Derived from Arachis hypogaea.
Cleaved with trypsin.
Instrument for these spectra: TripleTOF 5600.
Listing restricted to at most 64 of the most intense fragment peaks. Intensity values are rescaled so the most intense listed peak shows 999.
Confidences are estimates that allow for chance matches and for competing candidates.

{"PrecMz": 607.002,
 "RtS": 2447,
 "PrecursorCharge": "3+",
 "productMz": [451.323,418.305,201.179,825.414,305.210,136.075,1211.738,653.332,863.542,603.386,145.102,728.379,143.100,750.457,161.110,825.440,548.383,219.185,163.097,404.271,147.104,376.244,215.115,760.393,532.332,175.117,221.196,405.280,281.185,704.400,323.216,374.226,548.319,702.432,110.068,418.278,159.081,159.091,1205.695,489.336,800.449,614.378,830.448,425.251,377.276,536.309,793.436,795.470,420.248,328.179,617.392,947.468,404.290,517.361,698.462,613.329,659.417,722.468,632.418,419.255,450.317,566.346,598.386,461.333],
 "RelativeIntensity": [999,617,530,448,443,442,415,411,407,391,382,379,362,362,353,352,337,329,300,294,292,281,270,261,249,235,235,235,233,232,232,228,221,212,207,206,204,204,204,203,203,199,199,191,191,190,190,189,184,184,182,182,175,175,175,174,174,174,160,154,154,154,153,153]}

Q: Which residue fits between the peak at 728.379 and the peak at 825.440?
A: The peaks are 97.061 apart, matching proline (P) with residue mass 97.053.

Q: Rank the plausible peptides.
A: (itraq8)-LANFLMPPQSSGPR (confidence 0.99)

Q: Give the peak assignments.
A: y(1) (175.117) | y(7) (728.379) | y(8) (825.440) | b(1) (418.305) | b(2) (489.336) | b(3) (603.386) | b(4) (750.457) | b(5) (863.542)

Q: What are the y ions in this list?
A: y1, y7 and y8.

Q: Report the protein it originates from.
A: Agenet domain-containing protein (Ahy_B05g078990, A0A444Z8R7), residues 1897 to 1910 (shared; other genes: 1).